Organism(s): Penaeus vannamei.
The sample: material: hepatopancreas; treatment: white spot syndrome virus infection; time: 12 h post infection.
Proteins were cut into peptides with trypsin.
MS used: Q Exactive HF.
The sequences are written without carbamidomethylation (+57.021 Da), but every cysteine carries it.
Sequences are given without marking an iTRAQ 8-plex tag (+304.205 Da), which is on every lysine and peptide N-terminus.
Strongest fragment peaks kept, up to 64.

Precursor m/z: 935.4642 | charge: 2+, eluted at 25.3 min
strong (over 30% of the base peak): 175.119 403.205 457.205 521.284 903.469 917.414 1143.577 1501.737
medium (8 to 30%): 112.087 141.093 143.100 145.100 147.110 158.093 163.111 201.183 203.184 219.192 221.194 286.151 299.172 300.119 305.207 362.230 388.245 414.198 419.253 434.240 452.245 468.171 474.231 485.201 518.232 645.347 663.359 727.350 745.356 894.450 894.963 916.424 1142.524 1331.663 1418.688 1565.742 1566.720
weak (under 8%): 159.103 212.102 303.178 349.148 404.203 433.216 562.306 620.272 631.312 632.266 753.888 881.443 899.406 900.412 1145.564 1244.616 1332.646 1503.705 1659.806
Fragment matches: 175.119 -> y1, 403.205 -> y3, 518.232 -> y4, 631.312 -> y5, 745.356 -> y6, 1143.577 -> y10, 1244.616 -> y11, 1331.663 -> y12, 1418.688 -> y13, 452.245 -> b1, 727.350 -> b4, 158.093 -> y1-NH3, 414.198 -> y7-NH3(2+), 663.359 -> b4-CH4SO, 903.469 -> precursor-CH4SO(2+), 457.205 -> int. NLDN, 112.087 -> immonium R-NH3
Top hit: M(+15.99)SSTPTTVNLDNNR
Estimated probability: 0.99
Error: -3.6 ppm; Matched intensity: 43%; Backbone bonds with an ion: 9 of 13; From protein: Oplophorus-luciferin 2-monooxygenase non-catalytic subunit (C7M84_006062, A0A423TG08); Position in protein: 251-264; Organism: Penaeus vannamei; Specificity: one end was not made by the enzyme